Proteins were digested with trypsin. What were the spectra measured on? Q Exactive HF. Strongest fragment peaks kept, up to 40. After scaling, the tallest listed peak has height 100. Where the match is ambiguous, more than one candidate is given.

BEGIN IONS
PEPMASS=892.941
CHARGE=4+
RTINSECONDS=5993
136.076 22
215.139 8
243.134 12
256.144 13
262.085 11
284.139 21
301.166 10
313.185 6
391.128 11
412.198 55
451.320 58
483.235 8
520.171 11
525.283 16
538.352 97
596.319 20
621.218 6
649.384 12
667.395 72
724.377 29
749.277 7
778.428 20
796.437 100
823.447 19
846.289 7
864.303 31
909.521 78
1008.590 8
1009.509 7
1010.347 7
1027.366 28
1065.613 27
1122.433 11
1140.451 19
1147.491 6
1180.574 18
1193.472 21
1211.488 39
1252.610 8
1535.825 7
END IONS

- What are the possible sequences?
  M(ox)NEETGADYLAPWQLAQVADGGGLGVIEESK(tmtpro)
Estimated probability: 99%
Other possibilities: none

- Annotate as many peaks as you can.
  y_4 = 796.437 | y_2 = 538.352 | y_5 = 909.521 | y_3 = 667.395 | y_1 = 451.320 | int PWQ = 412.198 | b_11 = 1211.488 | b_8 = 864.303 | y_12-NH3++ = 724.377 | b_9 = 1027.366 | y_7 = 1065.613 | immonium Y = 136.076 | b_11-H2O = 1193.472 | int PW = 284.139 | int PWQLA = 596.319 | y_4-H2O = 778.428 | b_10 = 1140.451 | int PWQL = 525.283 | int PW-CO = 256.144 | int IE = 243.134 | y_3-H2O = 649.384 | b_10-H2O = 1122.433 | b_2 = 262.085 | b_4 = 520.171 | b_3 = 391.128 | y_6 = 1008.590 | int APWQ = 483.235 | int IE-CO = 215.139 | b_8-H2O = 846.289 | b_7 = 749.277 | b_9-NH3 = 1010.347 | y_13 = 1535.825 | int QLA = 313.185 | b_11-CH4SO = 1147.491 | b_5 = 621.218